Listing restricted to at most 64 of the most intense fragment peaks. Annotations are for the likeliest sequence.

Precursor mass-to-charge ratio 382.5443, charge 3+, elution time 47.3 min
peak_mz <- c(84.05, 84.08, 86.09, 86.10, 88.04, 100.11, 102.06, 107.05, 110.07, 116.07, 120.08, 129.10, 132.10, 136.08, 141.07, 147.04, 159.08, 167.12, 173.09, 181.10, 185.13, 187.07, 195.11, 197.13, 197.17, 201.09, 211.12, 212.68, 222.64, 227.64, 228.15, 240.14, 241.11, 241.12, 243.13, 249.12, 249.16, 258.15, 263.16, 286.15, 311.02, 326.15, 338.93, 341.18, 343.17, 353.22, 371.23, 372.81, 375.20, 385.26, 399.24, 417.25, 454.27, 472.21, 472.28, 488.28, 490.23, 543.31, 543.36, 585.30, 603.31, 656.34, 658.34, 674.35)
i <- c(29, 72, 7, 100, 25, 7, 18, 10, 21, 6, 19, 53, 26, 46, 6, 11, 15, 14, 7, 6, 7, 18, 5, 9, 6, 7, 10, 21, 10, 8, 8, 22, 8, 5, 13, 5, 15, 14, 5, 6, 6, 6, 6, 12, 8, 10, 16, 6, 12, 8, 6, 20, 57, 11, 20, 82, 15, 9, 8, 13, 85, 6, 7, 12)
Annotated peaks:
- 132.10: y1
- 417.25: y3
- 488.28: y4
- 603.31: y5
- 674.35: y6
- 258.15: b2
- 371.23: b3
- 472.28: b4
- 543.31: b5
- 658.34: b6
- 243.13: y2-H2O
- 399.24: y3-H2O
- 585.30: y5-H2O
- 656.34: y6-H2O
- 240.14: b2-H2O
- 241.12: b2-NH3
- 353.22: b3-H2O
- 454.27: b4-H2O
- 227.64: b4-H2O++
- 263.16: b5-H2O++
- 159.08: internal-AD-CO
- 173.09: internal-TA
- 187.07: internal-AD
- 228.15: internal-AR
- 286.15: internal-RE
- 343.17: internal-DAR
- 472.21: internal-DARE
- 84.05: imm. E-H2O
- 84.08: imm. K-NH3
- 86.10: imm. L/I
- 88.04: imm. D
- 102.06: imm. E
Likeliest peptide: KELTADAREL 99%
Modifications: none; Calculated monoisotopic mass: 1144.6088 Da; Error: +2.0 ppm; Share of listed intensity explained: 66%; Backbone bonds with an ion: 7 of 9; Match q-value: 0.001; Source protein: LIM and senescent cell antigen-like-containing domain protein 1 (LIMS1, P48059); Position in protein: 166-175; Protein's organism: Homo sapiens; Precursor neutral mass: 1144.611 Da; Residues whose order the peaks leave open: K1-E2, R8-E9

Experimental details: Sample source (organism): Homo sapiens. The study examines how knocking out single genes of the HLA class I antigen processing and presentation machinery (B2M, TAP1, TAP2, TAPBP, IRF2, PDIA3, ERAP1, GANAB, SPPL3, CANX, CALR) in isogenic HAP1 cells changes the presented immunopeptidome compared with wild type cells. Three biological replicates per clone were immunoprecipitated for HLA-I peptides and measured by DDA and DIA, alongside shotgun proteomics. Recorded for this sample: strain: HAP1; material: cultured cells; extract: HLA class I immunopeptides (W6/32 immunoprecipitation). A protease was not used on the sample before the peptides were measured. The instrument was Q Exactive HF, and the fragmentation method was HCD.